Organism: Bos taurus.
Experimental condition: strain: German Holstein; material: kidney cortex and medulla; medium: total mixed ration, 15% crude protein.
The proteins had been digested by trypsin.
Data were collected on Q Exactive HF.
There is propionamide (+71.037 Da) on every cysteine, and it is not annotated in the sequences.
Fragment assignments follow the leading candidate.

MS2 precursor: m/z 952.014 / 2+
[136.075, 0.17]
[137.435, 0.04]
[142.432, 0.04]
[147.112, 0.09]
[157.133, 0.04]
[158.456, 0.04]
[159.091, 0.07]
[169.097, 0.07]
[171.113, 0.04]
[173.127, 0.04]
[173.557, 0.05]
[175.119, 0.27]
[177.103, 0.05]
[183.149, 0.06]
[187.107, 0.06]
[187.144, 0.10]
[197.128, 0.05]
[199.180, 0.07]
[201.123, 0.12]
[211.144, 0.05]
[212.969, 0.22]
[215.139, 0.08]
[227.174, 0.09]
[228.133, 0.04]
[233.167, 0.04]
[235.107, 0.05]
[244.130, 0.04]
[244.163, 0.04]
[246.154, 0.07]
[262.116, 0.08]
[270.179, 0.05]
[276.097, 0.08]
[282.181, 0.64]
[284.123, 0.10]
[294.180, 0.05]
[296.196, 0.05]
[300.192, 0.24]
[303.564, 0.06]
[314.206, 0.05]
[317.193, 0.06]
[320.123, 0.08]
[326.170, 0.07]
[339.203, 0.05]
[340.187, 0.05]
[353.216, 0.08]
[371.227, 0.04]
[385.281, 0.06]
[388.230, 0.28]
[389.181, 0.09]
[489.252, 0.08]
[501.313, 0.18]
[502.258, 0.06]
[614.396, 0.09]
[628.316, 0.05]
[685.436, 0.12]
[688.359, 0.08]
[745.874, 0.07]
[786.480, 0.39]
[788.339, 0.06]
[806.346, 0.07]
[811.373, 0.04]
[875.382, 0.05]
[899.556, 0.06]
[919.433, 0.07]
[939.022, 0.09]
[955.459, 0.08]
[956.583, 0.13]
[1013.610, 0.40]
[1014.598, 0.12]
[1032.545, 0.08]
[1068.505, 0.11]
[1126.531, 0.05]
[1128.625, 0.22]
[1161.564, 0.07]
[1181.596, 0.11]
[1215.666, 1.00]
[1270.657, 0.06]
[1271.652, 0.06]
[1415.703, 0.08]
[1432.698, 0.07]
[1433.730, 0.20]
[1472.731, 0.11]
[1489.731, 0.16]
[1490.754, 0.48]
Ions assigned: 175.12 is y1; 246.15 is y2; 317.19 is y3; 388.23 is y4; 501.31 is y5; 614.40 is y6; 685.44 is y7; 786.48 is y8; 899.56 is y9; 956.58 is y10; 1013.61 is y11; 1128.63 is y12; 1215.67 is y13; 1433.73 is y14; 1490.75 is y15; 745.87 is y15^2; 187.11 is b2; 300.19 is b3; 688.36 is b6; 1415.70 is y14-H2O; 1472.73 is y15-H2O; 169.10 is b2-H2O; 282.18 is b3-H2O; 171.11 is internal LG; 173.13 is internal SL-CO; 187.14 is internal IT-CO; 197.13 is internal IT-H2O; 199.18 is internal LL-CO; 201.12 is internal SL; 215.14 is internal IT; 227.17 is internal LL; 228.13 is internal GGI; 276.10 is internal GW[Dioxidation]; 296.20 is internal SLL-H2O; 314.21 is internal SLL; 371.23 is internal SLLG; 389.18 is internal LGW[Dioxidation]; 159.09 is imm(W)
Top candidate: VSLLGW[Dioxidation]SDGGITALIAAAR (90%)
Calculated monoisotopic mass: 1902.0211 Da
Explained intensity: 66%
Bond coverage: 17 of 18
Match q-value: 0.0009
Protein match: Biphenyl hydrolase like (BPHL, F1MFG7)
Protein positions: 145-163
Precursor neutral mass: 1902.013 Da
Residues the ladder does not order: V1-S2